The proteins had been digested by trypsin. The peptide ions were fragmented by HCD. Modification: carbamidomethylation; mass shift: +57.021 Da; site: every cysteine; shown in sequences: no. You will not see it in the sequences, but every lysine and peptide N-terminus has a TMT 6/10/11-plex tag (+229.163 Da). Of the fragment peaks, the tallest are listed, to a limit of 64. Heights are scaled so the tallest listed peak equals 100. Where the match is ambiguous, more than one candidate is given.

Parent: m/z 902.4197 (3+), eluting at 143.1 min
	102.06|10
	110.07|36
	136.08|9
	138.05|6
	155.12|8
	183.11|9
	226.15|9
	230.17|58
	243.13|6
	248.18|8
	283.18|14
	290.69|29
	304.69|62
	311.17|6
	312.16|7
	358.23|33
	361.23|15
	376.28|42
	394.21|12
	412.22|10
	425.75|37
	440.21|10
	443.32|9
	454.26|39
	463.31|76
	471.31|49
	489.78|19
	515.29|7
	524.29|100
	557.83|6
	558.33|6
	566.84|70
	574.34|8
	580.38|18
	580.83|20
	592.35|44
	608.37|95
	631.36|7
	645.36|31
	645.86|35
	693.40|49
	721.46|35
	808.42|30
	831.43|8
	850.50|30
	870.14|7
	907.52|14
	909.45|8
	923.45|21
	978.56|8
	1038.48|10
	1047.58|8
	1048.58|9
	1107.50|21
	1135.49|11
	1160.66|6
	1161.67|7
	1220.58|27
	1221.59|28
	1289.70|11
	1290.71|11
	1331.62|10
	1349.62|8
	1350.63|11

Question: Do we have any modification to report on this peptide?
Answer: Yes. Mods: phosphorylation on S8 and phosphorylation on S12.

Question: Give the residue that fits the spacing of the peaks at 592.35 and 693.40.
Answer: That is a gap of 101.05, so it matches threonine (T) (residue mass 101.05).

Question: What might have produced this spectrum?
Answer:
1) QLHIEGAS[Phospho]LELS[Phospho]DDDTESK [0.99]

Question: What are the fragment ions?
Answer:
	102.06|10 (E immonium)
	110.07|36 (H immonium)
	136.08|9 (n/a)
	138.05|6 (n/a)
	155.12|8 (n/a)
	183.11|9 (n/a)
	226.15|9 (n/a)
	230.17|58 (whole tag)
	243.13|6 (internal IE)
	248.18|8 (n/a)
	283.18|14 (n/a)
	290.69|29 (n/a)
	304.69|62 (b3^2)
	311.17|6 (n/a)
	312.16|7 (n/a)
	358.23|33 (b1)
	361.23|15 (b4^2)
	376.28|42 (y1)
	394.21|12 (n/a)
	412.22|10 (n/a)
	425.75|37 (b5^2)
	440.21|10 (n/a)
	443.32|9 (a2)
	454.26|39 (b6^2)
	463.31|76 (y2)
	471.31|49 (b2)
	489.78|19 (b7^2)
	515.29|7 (n/a)
	524.29|100 (b8-H3PO4^2)
	557.83|6 (n/a)
	558.33|6 (n/a)
	566.84|70 (n/a)
	574.34|8 (y3-H2O)
	580.38|18 (a3)
	580.83|20 (b9-H3PO4^2)
	592.35|44 (y3)
	608.37|95 (b3)
	631.36|7 (n/a)
	645.36|31 (b10-H3PO4^2)
	645.86|35 (b10-H3PO4^2 13C)
	693.40|49 (y4)
	721.46|35 (b4)
	808.42|30 (y5)
	831.43|8 (n/a)
	850.50|30 (b5)
	870.14|7 (n/a)
	907.52|14 (b6)
	909.45|8 (n/a)
	923.45|21 (y6)
	978.56|8 (b7)
	1038.48|10 (y7)
	1047.58|8 (b8-H3PO4)
	1048.58|9 (b8-H3PO4 13C)
	1107.50|21 (y8-H3PO4)
	1135.49|11 (n/a)
	1160.66|6 (b9-H3PO4)
	1161.67|7 (b9-H3PO4 13C)
	1220.58|27 (y9-H3PO4)
	1221.59|28 (y9-H3PO4 13C)
	1289.70|11 (b10-H3PO4)
	1290.71|11 (b10-H3PO4 13C)
	1331.62|10 (n/a)
	1349.62|8 (y10-H3PO4)
	1350.63|11 (y10-H3PO4 13C)